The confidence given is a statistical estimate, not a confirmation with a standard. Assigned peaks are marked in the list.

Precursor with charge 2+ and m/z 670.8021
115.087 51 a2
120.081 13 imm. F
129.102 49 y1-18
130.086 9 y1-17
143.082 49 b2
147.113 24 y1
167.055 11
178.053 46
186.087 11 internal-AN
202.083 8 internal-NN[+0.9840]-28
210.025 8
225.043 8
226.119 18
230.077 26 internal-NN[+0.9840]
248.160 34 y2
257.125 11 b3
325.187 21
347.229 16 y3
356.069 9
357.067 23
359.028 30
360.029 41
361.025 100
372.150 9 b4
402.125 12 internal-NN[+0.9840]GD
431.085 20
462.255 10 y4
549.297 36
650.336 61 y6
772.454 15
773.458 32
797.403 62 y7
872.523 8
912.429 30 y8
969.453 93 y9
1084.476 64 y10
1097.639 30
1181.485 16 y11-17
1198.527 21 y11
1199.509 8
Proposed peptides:
1) AANN[+0.9840]GDFTSDVTK (secure, 99%)
Modifications: deamidation on N4
Chemical formula: C55H85N15O24
Theoretical neutral mass: 1339.5892 Da
Matched intensity: 59%
Bonds covered: 10 of 12
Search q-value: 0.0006
Protein match: Dipeptidyl-peptidase (SAMN05444388_103407, A0A1M5LBB3)
Protein positions: 474-486
Order not fixed by the main ion series: T8-S9

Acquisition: Sample from Flavobacterium johnsoniae. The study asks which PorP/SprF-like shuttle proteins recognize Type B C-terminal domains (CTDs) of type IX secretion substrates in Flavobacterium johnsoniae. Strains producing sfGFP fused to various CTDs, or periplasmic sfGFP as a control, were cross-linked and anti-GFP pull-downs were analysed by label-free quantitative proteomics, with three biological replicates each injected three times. Experimental condition: strain: CJ1827 (streptomycin-resistant derivative of ATCC 17061); material: cell lysate; medium: Casitone Yeast Extract (CYE); extract: anti-GFP co-immunoprecipitation after DSSO cross-linking. Proteolytic enzyme: trypsin. What were the spectra measured on? Q Exactive Plus. The peak lists were processed by MaxQuant, which moves fragments of known charge to their 1+ m/z.